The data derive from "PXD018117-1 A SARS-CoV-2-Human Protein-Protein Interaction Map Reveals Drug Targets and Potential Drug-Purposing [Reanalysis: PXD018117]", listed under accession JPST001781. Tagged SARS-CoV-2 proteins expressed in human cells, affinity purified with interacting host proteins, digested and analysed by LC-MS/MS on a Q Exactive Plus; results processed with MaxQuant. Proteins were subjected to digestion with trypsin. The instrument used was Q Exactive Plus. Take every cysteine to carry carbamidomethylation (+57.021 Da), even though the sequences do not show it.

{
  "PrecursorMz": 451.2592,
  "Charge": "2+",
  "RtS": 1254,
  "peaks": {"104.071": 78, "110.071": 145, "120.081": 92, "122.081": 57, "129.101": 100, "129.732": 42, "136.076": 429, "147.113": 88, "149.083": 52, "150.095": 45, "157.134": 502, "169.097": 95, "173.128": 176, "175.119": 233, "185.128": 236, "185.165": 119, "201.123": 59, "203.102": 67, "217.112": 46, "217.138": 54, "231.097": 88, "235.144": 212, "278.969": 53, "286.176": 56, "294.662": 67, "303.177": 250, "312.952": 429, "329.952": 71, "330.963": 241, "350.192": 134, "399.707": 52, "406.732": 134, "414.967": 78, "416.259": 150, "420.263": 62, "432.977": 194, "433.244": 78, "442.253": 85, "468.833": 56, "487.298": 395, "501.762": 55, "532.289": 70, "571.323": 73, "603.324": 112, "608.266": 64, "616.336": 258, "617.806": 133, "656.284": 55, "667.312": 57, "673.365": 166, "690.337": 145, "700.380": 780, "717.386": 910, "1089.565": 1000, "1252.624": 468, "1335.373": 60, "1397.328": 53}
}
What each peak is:
175.119 → y1 +R
303.177 → y3 +GA
416.259 → y4 +I
487.298 → y5 +A
616.336 → y6 +E
717.386 → y7 +T
185.128 → b2 +AL
286.176 → b3 +T
350.192 → y7-H2O 2+
406.732 → y8-H2O 2+
157.134 → a2
442.253 → prec-H2O 2+
Interpretation: ALTEAIGAR - 99%
Molecular formula: C38H68N12O13; Calculated mass: 900.5029 Da; Share of listed intensity explained: 33%; Bond coverage: 6 of 8; Order not shown by the fragments: A1-L2, G7-A8